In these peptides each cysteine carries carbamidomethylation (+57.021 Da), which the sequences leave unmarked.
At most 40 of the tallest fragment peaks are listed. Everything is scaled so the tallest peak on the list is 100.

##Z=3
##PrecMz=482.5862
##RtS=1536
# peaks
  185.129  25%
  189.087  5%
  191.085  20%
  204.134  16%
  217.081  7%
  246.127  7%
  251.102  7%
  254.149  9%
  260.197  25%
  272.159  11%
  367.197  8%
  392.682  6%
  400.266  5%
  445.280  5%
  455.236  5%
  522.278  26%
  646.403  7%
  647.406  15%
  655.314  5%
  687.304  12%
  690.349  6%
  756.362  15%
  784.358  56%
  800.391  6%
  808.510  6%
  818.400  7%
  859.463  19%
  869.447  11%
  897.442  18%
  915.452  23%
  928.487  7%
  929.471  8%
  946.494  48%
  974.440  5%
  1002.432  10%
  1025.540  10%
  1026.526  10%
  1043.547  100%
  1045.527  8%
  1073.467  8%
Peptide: IASMPSGGREAELK
Probability correct: 90%
Modifications: none
Chemical formula: C60H104N18O21S
Calculated monoisotopic mass: 1444.7344 Da
Mass error: +1.6 ppm
Bond coverage: 6 of 13
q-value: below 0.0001
Source protein: EF-hand domain-containing protein (LMXM_08_1120, E9AMI2)
Precursor neutral mass: 1444.737 Da
Residues the ladder does not order: I1-A2, G7-E12, L13-K14
Peak assignments: 260.197: y2, 859.463: y8, 946.494: y9, 1043.547: y10, 522.278: y10++, 185.129: b2, 272.159: b3, 928.487: y9-H2O, 929.471: y9-NH3, 1025.540: y10-H2O, 1026.526: y10-NH3, 254.149: b3-H2O, 455.236: int(PSGGR)

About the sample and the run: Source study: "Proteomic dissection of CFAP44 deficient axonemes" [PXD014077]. Sample origin: Leishmania mexicana MHOM/GT/2001/U1103. Conditions of this sample: strain: MHOM/GT/2001/U1103 Cas9 T7; material: flagellar skeletons (axonemes) of promastigotes; genotype: parental (Cas9 T7); extract: detergent- and salt-insoluble flagellar skeleton fraction. Enzyme: trypsin. Spectra were acquired by HCD fragmentation; the instrument was Q Exactive.